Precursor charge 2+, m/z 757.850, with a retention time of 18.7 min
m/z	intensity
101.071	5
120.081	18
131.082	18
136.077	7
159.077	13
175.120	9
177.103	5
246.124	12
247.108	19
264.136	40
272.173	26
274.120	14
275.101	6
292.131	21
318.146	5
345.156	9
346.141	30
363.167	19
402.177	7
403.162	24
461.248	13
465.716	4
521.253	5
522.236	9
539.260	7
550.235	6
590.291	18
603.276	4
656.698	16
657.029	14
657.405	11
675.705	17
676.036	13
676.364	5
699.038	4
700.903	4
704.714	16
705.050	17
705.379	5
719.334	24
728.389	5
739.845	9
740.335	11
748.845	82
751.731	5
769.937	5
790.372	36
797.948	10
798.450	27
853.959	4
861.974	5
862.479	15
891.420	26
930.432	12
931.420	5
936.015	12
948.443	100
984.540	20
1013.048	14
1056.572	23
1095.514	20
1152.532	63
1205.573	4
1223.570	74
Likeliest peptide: QYAGFGTAEETNAR
ID confidence: 99%
Modified residues: none
Molecular formula: C64H95N19O24
Monoisotopic mass: 1513.6797 Da
Matched intensity: 65%
Bonds covered: 10 of 13
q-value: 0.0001
Annotated peaks: a1 at 101.071 | imm(F) at 120.081 | int(GT-CO) at 131.082 | imm(Y) at 136.077 | int(GT) at 159.077 | y1 at 175.120 | a2 at 264.136 | b2-H2O at 274.120 | b2-NH3 at 275.101 | b2 at 292.131 | b3-H2O at 345.156 | b3-NH3 at 346.141 | b3 at 363.167 | b4-H2O at 402.177 | b4-NH3 at 403.162 | y4 at 461.248 | y9-H2O++ at 465.716 | b5-NH3 at 550.235 | y5 at 590.291 | y6 at 719.334 | p-H2O++ at 748.845 | y7 at 790.372 | y8 at 891.420 | y9-H2O at 930.432 | y9-NH3 at 931.420 | y9 at 948.443 | y10 at 1095.514 | y11 at 1152.532 | y12 at 1223.570

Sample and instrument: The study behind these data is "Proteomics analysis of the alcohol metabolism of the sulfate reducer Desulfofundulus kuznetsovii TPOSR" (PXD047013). Species sampled: Desulfofundulus sp. TPOSR. Sample details: strain: TPOSR (DSM 110707); genome: GCF_011393055.1; material: cells; treatment: lactate (20 mM) as electron donor; time: mid-exponential phase. Digested with trypsin. How were the spectra acquired? On Orbitrap Exploris 480, using HCD.